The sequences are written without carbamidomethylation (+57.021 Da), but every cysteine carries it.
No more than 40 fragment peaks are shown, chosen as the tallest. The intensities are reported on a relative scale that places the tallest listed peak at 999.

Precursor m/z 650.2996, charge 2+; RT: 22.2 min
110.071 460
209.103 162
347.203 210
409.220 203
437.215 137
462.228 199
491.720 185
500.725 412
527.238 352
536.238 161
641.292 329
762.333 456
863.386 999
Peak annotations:
347.203  y3 +ATR
462.228  y4 +D
762.333  y7 +NAD
863.386  y8 +T
500.725  y9++ +H
536.238  y10++ +A
437.215  b4
491.720  y9-H2O++
527.238  y10-H2O++
409.220  a4
641.292  prec-H2O++
209.103  internal AH
110.071  immonium H
Ranked matches:
  IDAHTNADDATR	0.99
PTMs: none | Monoisotopic mass: 1298.5851 Da | Error: -0.4 ppm | Bond coverage: 6 of 11 | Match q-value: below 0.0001 | Order not shown by the fragments: I1-D2, N6-D8, A10-R12

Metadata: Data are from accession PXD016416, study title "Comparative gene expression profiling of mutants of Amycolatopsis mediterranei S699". The origin of the sample is Amycolatopsis mediterranei S699. Sample conditions: material: cells. The digestion used trypsin. Note that the instrument was Q Exactive.